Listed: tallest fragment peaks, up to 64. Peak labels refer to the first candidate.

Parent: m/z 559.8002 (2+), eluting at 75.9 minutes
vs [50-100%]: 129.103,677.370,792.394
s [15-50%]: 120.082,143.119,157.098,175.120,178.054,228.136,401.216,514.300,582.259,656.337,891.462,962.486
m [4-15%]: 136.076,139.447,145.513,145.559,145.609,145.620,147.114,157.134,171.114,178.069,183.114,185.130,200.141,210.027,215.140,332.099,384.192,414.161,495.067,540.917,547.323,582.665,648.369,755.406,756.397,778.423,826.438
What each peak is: 175.120 is y1 +R, 401.216 is y3 +PE, 514.300 is y4 +L, 677.370 is y5 +Y, 792.394 is y6 +D, 891.462 is y7 +V, 157.098 is b2 +GV, 228.136 is b3 +A, 384.192 is y3-NH3, 129.103 is a2, 200.141 is a3, 143.119 is VA-CO internal, 171.114 is VA internal, 136.076 is imm. Y
Sequence: GVAVDYLPER
Estimated confidence: 99%
Mods: none | Elemental formula: C50H79N13O16 | Monoisotopic mass: 1117.5768 Da | Precursor mass error: +8.1 ppm | Backbone bonds with an ion: 7 of 9 | Organism: Homo sapiens

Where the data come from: Organism: Homo sapiens. Recorded for this sample: strain: HEK293T; material: cell lysate immunoprecipitate; genotype: transient overexpression of 3xFLAG-RAB11B; treatment: pull-down bait: FLAG-RAB11B; extract: anti-FLAG M2 immunoprecipitate, SDS-PAGE in-gel trypsin digest. The proteins underwent trypsin digestion. Acquisition details: instrument Q Exactive HF, fragmentation HCD.